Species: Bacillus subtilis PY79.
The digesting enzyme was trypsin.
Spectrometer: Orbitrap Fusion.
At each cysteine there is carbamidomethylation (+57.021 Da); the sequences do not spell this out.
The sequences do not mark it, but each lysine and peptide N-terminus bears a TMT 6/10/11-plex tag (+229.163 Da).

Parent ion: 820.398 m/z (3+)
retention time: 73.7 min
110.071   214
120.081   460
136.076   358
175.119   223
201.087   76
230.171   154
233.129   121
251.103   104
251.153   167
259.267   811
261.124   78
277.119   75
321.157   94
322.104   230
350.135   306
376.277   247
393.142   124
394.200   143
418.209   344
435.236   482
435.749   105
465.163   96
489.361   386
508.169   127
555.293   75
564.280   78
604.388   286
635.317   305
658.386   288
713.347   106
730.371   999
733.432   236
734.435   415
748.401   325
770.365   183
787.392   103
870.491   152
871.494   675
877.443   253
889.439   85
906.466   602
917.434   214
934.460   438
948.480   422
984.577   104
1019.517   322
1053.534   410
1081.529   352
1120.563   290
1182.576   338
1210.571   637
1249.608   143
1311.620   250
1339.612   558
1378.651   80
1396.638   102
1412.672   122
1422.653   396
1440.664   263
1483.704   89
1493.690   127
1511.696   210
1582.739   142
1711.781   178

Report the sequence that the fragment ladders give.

The precursor m/z of 820.398 at charge 3+ translates to a neutral mass of 2458.172 Da.

y series, C-terminal residue first, counted from water plus a proton (19.018):
y1 175.119: +156.101 = R
y3 435.236: +260.117 = possibly L/I + M(+15.99), or P + Y (order not shown)
y4 564.280: +129.044 = E
y5 635.317: +71.037 = A
y6 748.401: +113.084 = L/I
y7 877.443: +129.042 = E
y8 948.480: +71.037 = A
y9 1019.517: +71.037 = A
y10 1120.563: +101.046 = T
y11 1249.608: +129.045 = E
y12 1378.651: +129.043 = E
From the last y ion to the intact peptide (MH+): 1080.53 = an open gap

b series, N-terminal end first, starting from the mass of a proton (1.007):
b 730.371: +729.364 = an open gap
b 787.392: +57.021 = G
b 934.460: +147.068 = F
b 1081.529: +147.069 = F
b 1210.571: +129.042 = E
b 1339.612: +129.041 = E
b 1440.664: +101.052 = T
b 1511.696: +71.032 = A
b 1582.739: +71.043 = A
b 1711.781: +129.042 = E

Reading, N- to C-terminus: [gap 729.364]GFFEETAAELAE[gap 260.117]R (unresolved stretches are given as masses). L is written for L/I.

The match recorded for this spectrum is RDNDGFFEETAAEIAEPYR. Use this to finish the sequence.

[TMT6plex]-RDND accounts for the 729.364 gap (calc. 729.361).
PY accounts for the 260.117 gap (calc. 260.116).
Whole peptide: calculated 2458.160 Da, measured 2458.172.

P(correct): 99%
Assignments:
120.081: immonium F
136.076: immonium Y
175.119: y1
201.087: internal AE
230.171: whole tag
233.129: internal PY-CO
251.153: b2 2+
261.124: internal PY
277.119: internal FE
321.157: y2-NH3
394.200: b5 2+
418.209: y3-NH3
435.236: y3
564.280: y4
635.317: y5
713.347: b4-NH3
730.371: b4
748.401: y6
770.365: b5-NH3
787.392: b5
877.443: y7
906.466: a6
917.434: b6-NH3
934.460: b6
948.480: y8
1019.517: y9
1053.534: a7
1081.529: b7
1120.563: y10
1182.576: a8
1210.571: b8
1249.608: y11
1311.620: a9
1339.612: b9
1378.651: y12
1412.672: a10
1422.653: b10-H2O
1440.664: b10
1483.704: a11
1493.690: b11-H2O
1511.696: b11
1582.739: b12
1711.781: b13